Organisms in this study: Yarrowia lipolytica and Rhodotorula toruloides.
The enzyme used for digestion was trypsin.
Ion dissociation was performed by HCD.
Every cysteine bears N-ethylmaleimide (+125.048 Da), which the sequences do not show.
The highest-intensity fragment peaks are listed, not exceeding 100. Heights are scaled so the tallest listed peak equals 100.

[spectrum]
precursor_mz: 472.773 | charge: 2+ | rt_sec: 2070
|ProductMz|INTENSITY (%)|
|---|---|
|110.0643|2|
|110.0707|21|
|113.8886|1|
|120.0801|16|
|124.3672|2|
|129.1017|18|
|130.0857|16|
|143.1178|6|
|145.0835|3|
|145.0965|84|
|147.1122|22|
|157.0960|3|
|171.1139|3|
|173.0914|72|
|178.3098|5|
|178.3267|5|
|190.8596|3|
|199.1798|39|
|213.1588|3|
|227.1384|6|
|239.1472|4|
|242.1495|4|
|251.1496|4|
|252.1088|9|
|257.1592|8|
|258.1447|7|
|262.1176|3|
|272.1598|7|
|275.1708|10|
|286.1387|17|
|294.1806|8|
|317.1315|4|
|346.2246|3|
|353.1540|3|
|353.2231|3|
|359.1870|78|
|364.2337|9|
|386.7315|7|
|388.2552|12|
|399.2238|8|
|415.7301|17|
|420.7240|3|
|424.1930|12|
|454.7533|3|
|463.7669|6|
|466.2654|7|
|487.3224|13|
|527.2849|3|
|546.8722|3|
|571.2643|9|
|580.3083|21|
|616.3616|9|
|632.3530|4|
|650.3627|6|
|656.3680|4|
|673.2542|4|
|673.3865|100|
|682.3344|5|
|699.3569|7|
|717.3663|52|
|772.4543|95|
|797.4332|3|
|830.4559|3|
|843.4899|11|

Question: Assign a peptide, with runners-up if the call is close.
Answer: TAVGEVLQK
Chance of being right: 99%
Competing matches: none close

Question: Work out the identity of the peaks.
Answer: 129.1017 y1-H2O | 130.0857 y1-NH3 | 143.1178 internal AV-CO | 145.0965 a2 | 147.1122 y1 | 157.0960 internal VG | 171.1139 internal AV | 173.0914 b2 | 213.1588 internal VL | 242.1495 internal LQ | 257.1592 y2-H2O | 258.1447 y2-NH3 | 272.1598 b3 | 275.1708 y2 | 286.1387 internal VGE | 386.7315 y7++ | 388.2552 y3 | 399.2238 internal GEVL | 463.7669 p-H2O++ | 487.3224 y4 | 616.3616 y5 | 673.3865 y6 | 772.4543 y7 | 843.4899 y8

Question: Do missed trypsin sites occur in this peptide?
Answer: None were missed.

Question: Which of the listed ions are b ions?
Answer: b2 and b3.

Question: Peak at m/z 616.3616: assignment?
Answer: The peak at m/z 616.3616 belongs to y5, i.e. the last 5 residues (EVLQK), charge 1+.